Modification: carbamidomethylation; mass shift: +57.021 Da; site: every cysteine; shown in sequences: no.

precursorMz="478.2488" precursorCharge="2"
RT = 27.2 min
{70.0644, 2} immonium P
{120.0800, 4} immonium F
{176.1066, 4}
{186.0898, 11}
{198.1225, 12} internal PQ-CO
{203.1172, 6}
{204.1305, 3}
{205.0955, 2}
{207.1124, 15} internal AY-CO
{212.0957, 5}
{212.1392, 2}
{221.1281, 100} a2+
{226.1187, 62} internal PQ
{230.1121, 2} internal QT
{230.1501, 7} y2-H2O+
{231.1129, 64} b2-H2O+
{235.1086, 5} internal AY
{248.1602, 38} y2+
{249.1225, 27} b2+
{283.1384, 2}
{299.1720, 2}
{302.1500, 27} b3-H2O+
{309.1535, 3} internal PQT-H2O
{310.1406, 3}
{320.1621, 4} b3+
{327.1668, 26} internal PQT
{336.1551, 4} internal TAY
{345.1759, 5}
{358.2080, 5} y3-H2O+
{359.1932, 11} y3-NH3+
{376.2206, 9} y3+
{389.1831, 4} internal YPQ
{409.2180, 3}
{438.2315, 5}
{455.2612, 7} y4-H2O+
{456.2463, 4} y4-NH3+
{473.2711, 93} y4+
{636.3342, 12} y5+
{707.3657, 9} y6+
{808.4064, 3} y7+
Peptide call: FTAYPQTK - very strong
Elemental formula: C45H66N10O13 | Calculated monoisotopic mass: 954.4811 Da | Mass error: +2.1 ppm | Matched intensity: 91% | Cleavages seen: 6 of 7 | Precursor neutral mass: 954.483 Da | Cleavage: one end was not made by the enzyme

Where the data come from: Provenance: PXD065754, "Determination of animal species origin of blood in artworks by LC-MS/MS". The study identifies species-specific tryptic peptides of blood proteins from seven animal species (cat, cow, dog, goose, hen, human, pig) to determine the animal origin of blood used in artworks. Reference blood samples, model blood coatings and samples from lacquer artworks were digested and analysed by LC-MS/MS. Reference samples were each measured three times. The sample: extract: tryptic peptide digest. Digestion protease: trypsin. Which instrument? timsTOF HT.